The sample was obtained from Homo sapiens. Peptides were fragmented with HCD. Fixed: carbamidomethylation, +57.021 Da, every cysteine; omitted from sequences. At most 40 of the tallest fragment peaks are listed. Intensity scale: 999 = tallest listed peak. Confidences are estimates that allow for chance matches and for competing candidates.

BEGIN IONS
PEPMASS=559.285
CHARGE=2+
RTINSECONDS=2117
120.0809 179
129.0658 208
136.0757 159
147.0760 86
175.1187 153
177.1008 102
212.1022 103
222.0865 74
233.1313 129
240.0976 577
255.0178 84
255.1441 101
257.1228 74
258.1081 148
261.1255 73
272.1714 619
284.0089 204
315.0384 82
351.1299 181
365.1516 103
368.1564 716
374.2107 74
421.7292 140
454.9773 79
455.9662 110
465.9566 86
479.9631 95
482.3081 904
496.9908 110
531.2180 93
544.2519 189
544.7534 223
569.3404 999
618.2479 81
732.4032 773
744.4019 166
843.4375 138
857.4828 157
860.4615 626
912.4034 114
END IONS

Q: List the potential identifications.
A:
#1 EQQYSPIPR, probability 99%

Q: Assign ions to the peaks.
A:
- 136.0757: immonium Y
- 175.1187: y1+
- 240.0976: b2-H2O+
- 255.1441: y2-NH3+
- 257.1228: internal QQ
- 258.1081: b2+
- 272.1714: y2+
- 368.1564: b3-H2O+
- 421.7292: y7-H2O++
- 482.3081: y4+
- 531.2180: b4-H2O+
- 569.3404: y5+
- 618.2479: b5-H2O+
- 732.4032: y6+
- 843.4375: y7-NH3+
- 860.4615: y7+

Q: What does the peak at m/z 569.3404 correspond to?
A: The peak at m/z 569.3404 comes from y5+, that is, the last 5 residues (SPIPR), charge 1+.

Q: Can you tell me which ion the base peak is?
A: The ion at m/z 569.3404 is y5+, corresponding to the last 5 residues (SPIPR), charge 1+.